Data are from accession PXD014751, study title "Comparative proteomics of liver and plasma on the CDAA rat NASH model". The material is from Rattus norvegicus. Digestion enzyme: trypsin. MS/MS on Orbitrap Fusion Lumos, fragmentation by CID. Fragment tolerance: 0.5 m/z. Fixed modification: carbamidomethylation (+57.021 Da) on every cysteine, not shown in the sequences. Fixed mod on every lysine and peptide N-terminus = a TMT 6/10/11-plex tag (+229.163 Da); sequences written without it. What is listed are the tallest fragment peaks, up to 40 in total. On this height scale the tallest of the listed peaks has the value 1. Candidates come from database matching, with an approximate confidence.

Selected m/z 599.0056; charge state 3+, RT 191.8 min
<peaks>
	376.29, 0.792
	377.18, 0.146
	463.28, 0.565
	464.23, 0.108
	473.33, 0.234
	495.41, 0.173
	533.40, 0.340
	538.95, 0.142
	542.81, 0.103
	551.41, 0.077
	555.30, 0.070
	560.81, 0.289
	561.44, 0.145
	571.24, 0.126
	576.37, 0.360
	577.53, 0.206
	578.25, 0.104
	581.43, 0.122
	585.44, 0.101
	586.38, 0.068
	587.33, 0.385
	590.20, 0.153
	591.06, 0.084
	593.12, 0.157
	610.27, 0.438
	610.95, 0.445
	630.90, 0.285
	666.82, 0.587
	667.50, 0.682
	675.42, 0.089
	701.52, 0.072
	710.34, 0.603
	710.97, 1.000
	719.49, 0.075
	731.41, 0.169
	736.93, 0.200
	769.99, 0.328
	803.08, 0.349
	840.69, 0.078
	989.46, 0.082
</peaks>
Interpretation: EESFGPIMVISK
Confidence: firm
Competing matches: none in contention
Modified residues: only the fixed ones | Molecular formula: C76[13C]8H137N15[15N]2O23S | Calculated monoisotopic mass: 1794.0003 Da | Precursor error: -3.0 ppm | Explained intensity: 47% | Bonds covered: 6 of 11 | Neutral mass: 1793.995 Da
Peak assignments:
376.29	y1
377.18	y1 iso1
463.28	y2
464.23	y2 iso1
495.41	b7(2+)
560.81	b8(2+)
576.37	y3
593.12	precursor-18(3+)
610.27	b9(2+)
610.95	y9(2+)
666.82	b10(2+)
675.42	y4
701.52	b11-18(2+)
710.34	b11(2+)
989.46	b7